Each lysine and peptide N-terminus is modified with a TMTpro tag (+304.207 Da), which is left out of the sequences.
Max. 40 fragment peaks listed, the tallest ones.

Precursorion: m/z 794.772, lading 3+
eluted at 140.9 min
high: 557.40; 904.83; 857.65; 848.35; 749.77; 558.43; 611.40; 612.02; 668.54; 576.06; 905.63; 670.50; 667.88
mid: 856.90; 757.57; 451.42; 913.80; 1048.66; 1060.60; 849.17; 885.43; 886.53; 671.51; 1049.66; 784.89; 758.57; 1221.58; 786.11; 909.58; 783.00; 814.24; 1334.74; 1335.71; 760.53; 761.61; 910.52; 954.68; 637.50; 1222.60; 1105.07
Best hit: LNDLFGDAALYQSLPTLAR (fairly high, 90%)
Modifications: only the fixed ones
Formula: C102[13C]7H173N25[15N]2O32
Monoisotopic mass: 2381.2916 Da
Explained intensity: 67%
Bonds covered: 9 of 18
Protein: Huntingtin (HTT, P42858)
Taxon: Homo sapiens
Precursor neutral mass: 2381.294 Da
Order not shown by the fragments: L1-L4, F5-A8, P15-A18
Labelled peaks:
557.40 y5
904.83 b14-H2O++
848.35 b13-H2O++
749.77 b11++
558.43 y5 iso1
611.40 b9++
576.06 b8++
670.50 y6
667.88 b10++
856.90 b13++
757.57 y7
913.80 b14++
1048.66 y9
885.43 y8
671.51 y6 iso1
1049.66 y9 iso1
758.57 y7 iso1
1221.58 b9
1334.74 b10
1335.71 b10 iso1
760.53 b4
1222.60 b9 iso1
1105.07 b18++

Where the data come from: The origin of the sample is Homo sapiens. Sample conditions: strain: HEK293T; material: cultured cells; extract: AHA-labelled newly synthesized proteins, streptavidin enrichment. The digestion used trypsin. The instrument in this experiment was Orbitrap Fusion Lumos; ions were fragmented by CID. MS2 resolution: low (0.5 m/z tolerance).